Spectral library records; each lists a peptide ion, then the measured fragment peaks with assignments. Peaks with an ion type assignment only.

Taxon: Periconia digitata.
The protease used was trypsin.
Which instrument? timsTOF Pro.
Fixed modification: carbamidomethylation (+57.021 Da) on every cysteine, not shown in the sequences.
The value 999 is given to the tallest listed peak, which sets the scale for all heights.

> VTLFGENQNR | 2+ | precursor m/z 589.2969
m/z = 296.193, int = 119, id = b3-H2O
m/z = 432.696, int = 44, id = y7++
m/z = 531.260, int = 137, id = y4
m/z = 660.300, int = 63, id = y5
m/z = 699.310, int = 33, id = y6-H2O
m/z = 700.295, int = 60, id = y6-NH3
m/z = 717.322, int = 600, id = y6
m/z = 864.388, int = 999, id = y7
m/z = 977.474, int = 484, id = y8
m/z = 1078.530, int = 220, id = y9
Match probability: 0.99